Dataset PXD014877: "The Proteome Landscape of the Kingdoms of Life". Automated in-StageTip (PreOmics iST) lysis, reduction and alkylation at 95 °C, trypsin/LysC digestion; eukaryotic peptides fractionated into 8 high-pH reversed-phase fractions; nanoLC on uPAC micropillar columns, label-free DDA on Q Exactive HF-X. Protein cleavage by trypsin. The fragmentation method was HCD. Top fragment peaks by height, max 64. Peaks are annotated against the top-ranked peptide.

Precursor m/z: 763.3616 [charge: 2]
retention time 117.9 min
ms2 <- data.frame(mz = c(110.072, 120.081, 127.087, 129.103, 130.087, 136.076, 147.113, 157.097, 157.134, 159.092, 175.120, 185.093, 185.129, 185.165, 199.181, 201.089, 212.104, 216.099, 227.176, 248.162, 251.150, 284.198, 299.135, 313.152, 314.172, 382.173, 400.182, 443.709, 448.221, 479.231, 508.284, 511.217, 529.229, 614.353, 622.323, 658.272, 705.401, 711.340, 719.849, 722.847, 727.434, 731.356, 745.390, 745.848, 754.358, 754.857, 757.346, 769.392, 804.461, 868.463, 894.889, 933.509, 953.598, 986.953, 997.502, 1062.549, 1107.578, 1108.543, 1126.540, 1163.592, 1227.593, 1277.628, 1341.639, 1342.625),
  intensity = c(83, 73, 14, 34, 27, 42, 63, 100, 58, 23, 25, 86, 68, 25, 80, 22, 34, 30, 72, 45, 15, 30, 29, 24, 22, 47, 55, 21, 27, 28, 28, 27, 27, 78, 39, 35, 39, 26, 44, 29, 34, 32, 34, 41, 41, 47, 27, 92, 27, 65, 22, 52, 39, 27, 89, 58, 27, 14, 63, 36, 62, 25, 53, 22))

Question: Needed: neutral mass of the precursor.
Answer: 1524.709 Da, found by subtracting 1.00728 from the m/z and multiplying the difference by 2.

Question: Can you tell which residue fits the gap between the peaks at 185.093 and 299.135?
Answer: That is a gap of 114.042, so it matches asparagine (N) (residue mass 114.043).

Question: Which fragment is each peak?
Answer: imm F = 120.081, y1-18 = 129.103, y1-17 = 130.087, y1 = 147.113, a2 = 157.097, b2 = 185.093, internal PN = 212.104, internal NT = 216.099, y2 = 248.162, b3 = 299.135, internal PNT = 313.152, b4-18 = 382.173, b4 = 400.182, y4 = 508.284, b5-18 = 511.217, b5 = 529.229, y5 = 622.323, b6 = 658.272, y12-17(2+) = 711.340, y12(2+) = 719.849, precursor-18(2+) = 754.358, precursor-17(2+) = 754.857, b7 = 757.346, y6 = 769.392, y7-64 = 804.461, y7 = 868.463, y8-64 = 933.509, y8 = 997.502, y9-64 = 1062.549, y9-18 = 1108.543, y9 = 1126.540, y10-64 = 1163.592, y10 = 1227.593, y11 = 1341.639

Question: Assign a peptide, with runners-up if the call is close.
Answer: SPNTEEVFNM(+15.99)LTK - 99%